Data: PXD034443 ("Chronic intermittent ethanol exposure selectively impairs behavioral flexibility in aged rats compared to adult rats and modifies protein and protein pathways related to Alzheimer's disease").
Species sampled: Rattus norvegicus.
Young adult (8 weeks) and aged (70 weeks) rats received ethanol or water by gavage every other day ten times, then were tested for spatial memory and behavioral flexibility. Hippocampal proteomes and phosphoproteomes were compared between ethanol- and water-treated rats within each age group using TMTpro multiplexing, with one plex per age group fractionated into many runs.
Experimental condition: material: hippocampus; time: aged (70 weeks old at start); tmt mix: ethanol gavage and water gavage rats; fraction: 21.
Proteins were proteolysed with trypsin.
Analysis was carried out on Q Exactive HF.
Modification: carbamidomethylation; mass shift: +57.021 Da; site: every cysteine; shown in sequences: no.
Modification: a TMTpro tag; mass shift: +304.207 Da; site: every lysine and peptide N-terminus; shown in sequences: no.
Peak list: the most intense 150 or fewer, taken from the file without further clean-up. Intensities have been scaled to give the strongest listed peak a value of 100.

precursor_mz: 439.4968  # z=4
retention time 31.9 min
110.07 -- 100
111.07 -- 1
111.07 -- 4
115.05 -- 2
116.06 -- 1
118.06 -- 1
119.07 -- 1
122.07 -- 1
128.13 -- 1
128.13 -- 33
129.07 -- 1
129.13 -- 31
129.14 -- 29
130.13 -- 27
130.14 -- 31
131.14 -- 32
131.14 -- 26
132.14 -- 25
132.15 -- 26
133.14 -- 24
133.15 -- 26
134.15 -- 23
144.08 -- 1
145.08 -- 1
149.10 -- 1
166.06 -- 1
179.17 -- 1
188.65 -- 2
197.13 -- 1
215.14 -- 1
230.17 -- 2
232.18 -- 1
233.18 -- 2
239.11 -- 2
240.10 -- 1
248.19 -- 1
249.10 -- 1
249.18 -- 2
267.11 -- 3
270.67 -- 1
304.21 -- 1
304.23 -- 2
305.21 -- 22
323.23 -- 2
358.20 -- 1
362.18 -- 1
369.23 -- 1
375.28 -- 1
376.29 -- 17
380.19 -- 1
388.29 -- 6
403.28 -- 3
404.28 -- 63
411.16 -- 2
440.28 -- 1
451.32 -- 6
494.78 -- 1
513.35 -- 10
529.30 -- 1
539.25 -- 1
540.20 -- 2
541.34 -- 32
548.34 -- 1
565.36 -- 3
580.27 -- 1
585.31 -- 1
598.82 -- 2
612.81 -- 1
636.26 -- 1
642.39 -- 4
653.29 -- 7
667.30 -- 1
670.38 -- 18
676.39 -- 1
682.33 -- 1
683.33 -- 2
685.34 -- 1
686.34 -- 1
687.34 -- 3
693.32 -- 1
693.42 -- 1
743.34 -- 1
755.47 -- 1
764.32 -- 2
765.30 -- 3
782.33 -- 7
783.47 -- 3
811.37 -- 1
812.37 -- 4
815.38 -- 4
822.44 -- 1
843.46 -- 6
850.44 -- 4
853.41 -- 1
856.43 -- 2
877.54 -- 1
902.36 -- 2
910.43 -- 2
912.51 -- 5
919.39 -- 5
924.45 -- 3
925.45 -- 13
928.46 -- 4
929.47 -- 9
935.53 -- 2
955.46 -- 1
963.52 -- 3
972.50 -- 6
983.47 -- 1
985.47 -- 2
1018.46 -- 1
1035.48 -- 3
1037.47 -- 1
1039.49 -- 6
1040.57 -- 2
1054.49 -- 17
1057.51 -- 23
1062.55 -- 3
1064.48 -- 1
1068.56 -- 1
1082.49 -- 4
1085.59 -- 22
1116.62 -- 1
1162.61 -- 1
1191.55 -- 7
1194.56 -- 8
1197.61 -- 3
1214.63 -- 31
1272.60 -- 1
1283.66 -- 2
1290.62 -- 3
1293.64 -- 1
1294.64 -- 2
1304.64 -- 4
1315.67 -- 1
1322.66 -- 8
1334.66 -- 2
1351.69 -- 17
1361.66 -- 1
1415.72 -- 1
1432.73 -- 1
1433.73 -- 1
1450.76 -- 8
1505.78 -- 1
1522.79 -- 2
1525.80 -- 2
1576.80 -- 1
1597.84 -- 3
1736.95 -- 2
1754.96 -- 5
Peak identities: -
Peptide matches: unknown
Neutral mass: 1753.958 Da